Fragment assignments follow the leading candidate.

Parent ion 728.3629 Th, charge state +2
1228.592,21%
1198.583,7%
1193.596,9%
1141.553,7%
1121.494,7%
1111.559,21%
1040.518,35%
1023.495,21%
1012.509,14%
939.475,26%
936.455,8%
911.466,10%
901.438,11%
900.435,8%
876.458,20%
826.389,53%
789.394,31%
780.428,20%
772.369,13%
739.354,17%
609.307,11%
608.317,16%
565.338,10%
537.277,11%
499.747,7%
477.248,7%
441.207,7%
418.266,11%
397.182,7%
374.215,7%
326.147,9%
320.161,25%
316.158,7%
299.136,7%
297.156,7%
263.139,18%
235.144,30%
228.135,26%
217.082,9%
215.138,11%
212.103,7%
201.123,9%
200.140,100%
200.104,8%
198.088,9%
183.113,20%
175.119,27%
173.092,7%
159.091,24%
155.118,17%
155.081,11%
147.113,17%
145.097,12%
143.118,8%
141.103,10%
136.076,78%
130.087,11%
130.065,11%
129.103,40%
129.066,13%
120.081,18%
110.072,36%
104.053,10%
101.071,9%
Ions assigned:
- 104.05: Imm-M
- 120.08: Imm-F
- 129.10: y1-H2O+
- 130.09: y1-NH3+
- 147.11: y1+
- 200.14: a2+
- 228.14: b2+
- 297.16: b3-H2O+
- 418.27: y4+
- 565.34: y5+
- 780.43: y8+
- 911.47: y9+
- 1012.51: y10+
- 1141.55: y11+
- 1228.59: y12+
Peptide candidates: {"NISETMGSAFGTIK": "almost certain, 99%"}
Monoisotopic mass: 1454.7075 Da | Mass error: +2.6 ppm | Matched intensity: 29% | Bond coverage: 8 of 13 | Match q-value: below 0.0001 | Taxon: Echinococcus multilocularis | Observed mass: 1454.711 Da
Another precursor seems to contribute: AGAGSATLSMAYAGAR, 2+, precursor 727.86. Ions: b2+ 129.07, y1+ 175.12, b3+ 200.10, y4+ 374.22, y5+ 537.28, y6+ 608.32, y7+ 739.35, y8+ 826.39, y9+ 939.48, y10+ 1040.52, y11+ 1111.56, y12+ 1198.58

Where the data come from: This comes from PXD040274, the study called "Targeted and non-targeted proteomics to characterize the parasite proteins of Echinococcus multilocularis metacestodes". The sample was taken from Echinococcus multilocularis. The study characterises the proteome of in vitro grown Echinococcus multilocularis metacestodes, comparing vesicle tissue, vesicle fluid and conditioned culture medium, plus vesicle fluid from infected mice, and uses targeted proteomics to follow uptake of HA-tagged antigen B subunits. The sample: material: metacestode vesicle tissue; method: nanoLC C18, Q Exactive, data-dependent label-free. The digestion used trypsin. For these spectra the fragmentation method was HCD.